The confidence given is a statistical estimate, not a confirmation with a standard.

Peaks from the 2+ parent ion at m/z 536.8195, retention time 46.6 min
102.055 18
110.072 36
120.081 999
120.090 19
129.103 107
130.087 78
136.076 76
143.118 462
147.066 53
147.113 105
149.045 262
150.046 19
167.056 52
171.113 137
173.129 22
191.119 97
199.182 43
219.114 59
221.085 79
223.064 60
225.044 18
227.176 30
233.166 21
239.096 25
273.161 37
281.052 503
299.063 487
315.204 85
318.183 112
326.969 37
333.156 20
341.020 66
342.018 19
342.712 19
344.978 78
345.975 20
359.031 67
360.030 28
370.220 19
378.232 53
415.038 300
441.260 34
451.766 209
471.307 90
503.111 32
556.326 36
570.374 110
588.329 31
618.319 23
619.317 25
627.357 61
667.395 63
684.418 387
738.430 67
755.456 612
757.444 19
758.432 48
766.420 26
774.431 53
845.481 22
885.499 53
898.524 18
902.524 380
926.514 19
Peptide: GLFANVRPAK
Confidence: confident
Runners-up: -
Molecular formula: C49H81N15O12
Theoretical neutral mass: 1071.6189 Da
Precursor mass error: +5.2 ppm
Explained intensity: 61%
Bonds covered: 7 of 9
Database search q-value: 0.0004
From protein: Isocitrate dehydrogenase [NAD] subunit 2, mitochondrial (IDH2, P28241)
Protein positions: 123-132
Observed mass: 1071.624 Da
Specificity: one end was not made by the enzyme
Explained peaks: 147.113 [y1], 315.204 [y3], 471.307 [y4], 570.374 [y5], 684.418 [y6], 342.712 [y6++], 755.456 [y7], 378.232 [y7++], 902.524 [y8], 451.766 [y8++], 171.113 [b2], 318.183 [b3], 758.432 [b7], 129.103 [y1-H2O], 130.087 [y1-NH3], 667.395 [y6-NH3], 738.430 [y7-NH3], 885.499 [y8-NH3], 143.118 [a2], 191.119 [int(FA-CO)], 219.114 [int(FA)], 333.156 [int(FAN)], 370.220 [int(NVR)], 441.260 [int(ANVR)], 120.081 [F immonium]

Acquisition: Derived from Saccharomyces cerevisiae. Sample conditions: material: mitochondria; genotype: fmp40 deletion; method: Orbitrap Exploris 480, DDA positive mode. The proteins were cleaved with trypsin. The fragmentation method was HCD.